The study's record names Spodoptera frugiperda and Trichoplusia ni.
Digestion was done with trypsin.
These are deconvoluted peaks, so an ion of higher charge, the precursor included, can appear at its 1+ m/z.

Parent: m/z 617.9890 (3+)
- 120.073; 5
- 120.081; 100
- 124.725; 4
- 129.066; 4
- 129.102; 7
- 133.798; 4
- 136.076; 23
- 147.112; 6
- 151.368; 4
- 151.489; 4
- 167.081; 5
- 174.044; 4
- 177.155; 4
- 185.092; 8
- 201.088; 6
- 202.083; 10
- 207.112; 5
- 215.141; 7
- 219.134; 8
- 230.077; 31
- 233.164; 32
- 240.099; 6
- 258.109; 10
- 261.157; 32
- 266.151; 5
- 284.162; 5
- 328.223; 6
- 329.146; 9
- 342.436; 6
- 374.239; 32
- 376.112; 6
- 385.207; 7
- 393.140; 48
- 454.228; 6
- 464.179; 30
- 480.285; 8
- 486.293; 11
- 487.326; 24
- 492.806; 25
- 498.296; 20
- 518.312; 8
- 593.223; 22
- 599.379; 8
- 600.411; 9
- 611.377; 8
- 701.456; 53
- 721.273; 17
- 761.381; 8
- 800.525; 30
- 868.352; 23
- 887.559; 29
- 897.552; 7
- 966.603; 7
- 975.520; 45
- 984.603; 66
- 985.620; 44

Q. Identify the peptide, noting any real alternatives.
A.
1. NDYAEQFPSVTLILNK [very strong, 99%]

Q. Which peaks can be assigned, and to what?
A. 147.112 y1; 261.157 y2; 374.239 y3; 487.326 y4; 600.411 y5; 701.456 y6; 800.525 y7; 887.559 y8; 984.603 y9; 492.806 y9^2; 230.077 b2; 393.140 b3; 464.179 b4; 593.223 b5; 721.273 b6; 868.352 b7; 129.102 y1-18; 966.603 y9-18; 376.112 b3-17; 202.083 a2; 167.081 int PS-18; 185.092 int PS; 201.088 int AE; 215.141 int TL; 240.099 int EQ-18; 258.109 int EQ; 266.151 int PSV-18; 284.162 int PSV; 328.223 int TLI; 329.146 int AEQ; 385.207 int PSVT; 498.296 int PSVTL; 611.377 int PSVTLI; 120.081 imm(F); 136.076 imm(Y)

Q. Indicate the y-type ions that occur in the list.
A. y1, y2, y3, y4, y5, y6, y7, y8 and y9.

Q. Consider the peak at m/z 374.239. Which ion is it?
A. You are looking at y3 at m/z 374.239, which corresponds to the last 3 residues (LNK), charge 1+.

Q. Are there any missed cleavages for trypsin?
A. Count: 0.

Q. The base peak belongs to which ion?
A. The peak at m/z 120.081 comes from imm(F), that is, the immonium ion of phenylalanine.